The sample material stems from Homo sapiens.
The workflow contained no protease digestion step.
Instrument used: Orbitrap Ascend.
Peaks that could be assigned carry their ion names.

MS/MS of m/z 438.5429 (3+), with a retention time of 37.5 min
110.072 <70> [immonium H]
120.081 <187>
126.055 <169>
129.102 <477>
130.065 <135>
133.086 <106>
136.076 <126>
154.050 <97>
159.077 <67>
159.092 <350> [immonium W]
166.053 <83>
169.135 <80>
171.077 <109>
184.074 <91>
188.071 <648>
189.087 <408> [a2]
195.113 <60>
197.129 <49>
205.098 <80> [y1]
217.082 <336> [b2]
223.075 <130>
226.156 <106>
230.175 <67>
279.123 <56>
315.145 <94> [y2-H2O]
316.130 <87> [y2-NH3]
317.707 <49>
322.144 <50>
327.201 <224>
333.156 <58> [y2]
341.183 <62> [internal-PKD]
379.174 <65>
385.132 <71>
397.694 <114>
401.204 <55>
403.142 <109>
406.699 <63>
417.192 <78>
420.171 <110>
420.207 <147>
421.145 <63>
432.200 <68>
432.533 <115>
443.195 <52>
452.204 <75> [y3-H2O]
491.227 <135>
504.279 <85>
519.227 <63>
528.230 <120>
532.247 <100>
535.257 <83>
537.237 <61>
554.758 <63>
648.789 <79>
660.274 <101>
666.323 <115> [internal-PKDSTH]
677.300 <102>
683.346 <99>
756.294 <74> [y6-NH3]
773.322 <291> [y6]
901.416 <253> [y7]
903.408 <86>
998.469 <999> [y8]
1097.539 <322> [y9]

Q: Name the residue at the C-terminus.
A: Tryptophan, written W.

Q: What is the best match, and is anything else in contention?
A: SEVPKDSTHQW (very high)